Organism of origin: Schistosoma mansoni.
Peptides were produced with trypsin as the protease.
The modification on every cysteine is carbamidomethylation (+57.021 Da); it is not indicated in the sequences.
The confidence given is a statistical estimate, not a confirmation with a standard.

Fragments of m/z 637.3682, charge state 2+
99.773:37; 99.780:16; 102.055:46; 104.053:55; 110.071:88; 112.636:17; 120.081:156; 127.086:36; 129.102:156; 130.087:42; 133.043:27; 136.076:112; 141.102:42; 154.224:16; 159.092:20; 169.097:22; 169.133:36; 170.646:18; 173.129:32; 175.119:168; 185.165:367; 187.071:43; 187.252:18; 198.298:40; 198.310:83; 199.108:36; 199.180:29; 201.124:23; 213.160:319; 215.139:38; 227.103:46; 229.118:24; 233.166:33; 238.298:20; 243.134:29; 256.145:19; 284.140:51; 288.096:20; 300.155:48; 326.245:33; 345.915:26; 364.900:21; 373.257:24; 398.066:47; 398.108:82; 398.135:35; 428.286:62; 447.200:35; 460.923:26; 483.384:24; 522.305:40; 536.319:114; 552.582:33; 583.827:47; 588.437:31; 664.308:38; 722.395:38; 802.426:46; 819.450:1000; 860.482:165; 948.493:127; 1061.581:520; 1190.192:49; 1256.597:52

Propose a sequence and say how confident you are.
VILEPWYVVR
Posterior probability: 0.99
Alternative assignments: none close

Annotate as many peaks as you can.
{"y6": 819.450, "y8": 1061.581, "a2": 185.165, "b2": 213.160, "y1": 175.119, "y7": 948.493, "y4": 536.319, "imm. Y": 136.076, "int PW": 284.140, "imm. E": 102.055, "int EP": 227.103, "y6-NH3": 802.426, "y5": 722.395, "int LE-CO": 215.139, "int EP-CO": 199.108, "int PWY": 447.200, "b3": 326.245, "int LE": 243.134, "y3": 373.257, "imm. W": 159.092, "int PW-CO": 256.145}

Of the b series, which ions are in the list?
b2 and b3.

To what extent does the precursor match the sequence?
Since the calculated m/z is 637.3688, the error works out to -0.9 ppm.